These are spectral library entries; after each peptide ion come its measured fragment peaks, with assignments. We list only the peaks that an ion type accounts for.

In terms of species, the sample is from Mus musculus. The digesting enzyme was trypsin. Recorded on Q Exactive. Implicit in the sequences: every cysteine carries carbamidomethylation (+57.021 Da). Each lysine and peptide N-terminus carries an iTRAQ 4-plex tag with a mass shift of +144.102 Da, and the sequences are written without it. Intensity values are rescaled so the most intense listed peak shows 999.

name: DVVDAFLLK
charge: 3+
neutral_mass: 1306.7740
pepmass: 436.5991
mz: [120.081, 145.108, 260.136, 291.215, 331.210, 359.205, 404.299, 430.277, 458.273, 517.383, 545.304, 573.300, 644.337]
intensity: [999, 169, 255, 701, 102, 252, 870, 110, 198, 196, 74, 818, 426]
label: ["immonium F", "whole tag", "b1", "y1", "a2", "b2", "y2", "a3", "b3", "y3", "a4", "b4", "b5"]
ID confidence: 99%

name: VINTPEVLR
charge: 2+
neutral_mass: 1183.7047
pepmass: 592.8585
mz: [145.108, 158.092, 175.119, 216.182, 244.177, 288.203, 326.171, 357.262, 387.271, 471.305, 554.342, 572.354, 596.342, 613.367, 714.416, 798.451, 811.430, 828.458, 897.515, 941.541]
intensity: [999, 132, 654, 164, 334, 67, 110, 260, 139, 167, 87, 113, 107, 358, 196, 105, 88, 491, 127, 972]
label: ["whole tag", "y1-NH3", "y1", "a1", "b1", "y2", "internal PEV", "b2", "y3", "b3", "b4-H2O", "b4", "y5-NH3", "y5", "y6", "b6", "y7-NH3", "y7", "b7", "y8"]
ID confidence: 90%